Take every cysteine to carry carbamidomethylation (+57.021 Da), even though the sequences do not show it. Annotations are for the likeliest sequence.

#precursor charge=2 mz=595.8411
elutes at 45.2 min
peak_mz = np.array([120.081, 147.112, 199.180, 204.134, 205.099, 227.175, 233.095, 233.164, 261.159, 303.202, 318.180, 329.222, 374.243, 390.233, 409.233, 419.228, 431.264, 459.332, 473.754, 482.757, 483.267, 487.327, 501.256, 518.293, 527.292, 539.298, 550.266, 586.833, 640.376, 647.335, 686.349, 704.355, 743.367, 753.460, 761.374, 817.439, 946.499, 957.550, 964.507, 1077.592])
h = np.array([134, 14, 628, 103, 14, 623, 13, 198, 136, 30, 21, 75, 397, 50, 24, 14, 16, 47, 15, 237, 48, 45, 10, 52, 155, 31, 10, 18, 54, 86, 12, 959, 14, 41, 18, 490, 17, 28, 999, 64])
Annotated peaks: {"immonium F": 120.081, "y1": 147.112, "a2": 199.180, "y2": 204.134, "b2": 227.175, "internal LF-CO": 233.164, "internal LF": 261.159, "y3": 303.202, "internal FLG": 318.180, "b3": 374.243, "y4": 390.233, "internal LFLG": 431.264, "a4": 459.332, "y9-H2O++": 473.754, "y9++": 482.757, "b4": 487.327, "y5": 518.293, "y10++": 539.298, "precursor-H2O++": 586.833, "y6": 647.335, "y7-H2O": 686.349, "y7": 704.355, "y8": 817.439, "y9-H2O": 946.499, "y9": 964.507, "y10": 1077.592}
Plausible peptides:
1. LLFLGEQSVGK (prob. 99%)
Mods: none
Elemental formula: C55H91N13O16
Monoisotopic mass: 1189.6707 Da
Precursor error: -2.5 ppm
Backbone bonds with an ion: 10 of 10

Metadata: Experimental condition: run type: standard. Fragmentation | HCD. The sample consists of synthetic peptides.